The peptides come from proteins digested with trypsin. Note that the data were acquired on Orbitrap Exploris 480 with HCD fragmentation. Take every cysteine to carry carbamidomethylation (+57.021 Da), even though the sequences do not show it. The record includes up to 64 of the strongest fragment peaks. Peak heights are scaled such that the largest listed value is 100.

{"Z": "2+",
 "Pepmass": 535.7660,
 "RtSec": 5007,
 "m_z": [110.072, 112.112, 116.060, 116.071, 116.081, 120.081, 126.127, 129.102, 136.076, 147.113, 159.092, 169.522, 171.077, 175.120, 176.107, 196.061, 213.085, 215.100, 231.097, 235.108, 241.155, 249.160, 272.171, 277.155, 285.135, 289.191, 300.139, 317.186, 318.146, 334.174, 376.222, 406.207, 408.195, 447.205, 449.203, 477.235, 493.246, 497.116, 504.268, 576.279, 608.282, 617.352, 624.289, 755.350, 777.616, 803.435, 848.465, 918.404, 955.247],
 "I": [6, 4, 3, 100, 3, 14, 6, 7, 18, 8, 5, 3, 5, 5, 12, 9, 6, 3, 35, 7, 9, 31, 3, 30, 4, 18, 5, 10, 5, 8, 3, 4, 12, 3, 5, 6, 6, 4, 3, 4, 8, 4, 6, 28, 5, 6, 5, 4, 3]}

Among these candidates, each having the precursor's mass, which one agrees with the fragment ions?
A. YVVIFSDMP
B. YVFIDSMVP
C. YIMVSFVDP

Choice C, YIMVSFVDP. Matches (b and y ions) = 1 for A, 1 for B and 5 for C.

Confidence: 0.95
Peak identities:
  116.071 y(1)
  231.097 y(2)
  249.160 a(2)
  277.155 b(2)
  136.076 Imm-Y
  120.081 Imm-F
  408.195 b(3)
  334.174 internal VSF
  235.108 internal SF
  477.235 y(4)
  213.085 y(2)-H2O
  300.139 internal MVS-H2O
  449.203 internal SFVD
  318.146 internal MVS
  576.279 b(5)-H2O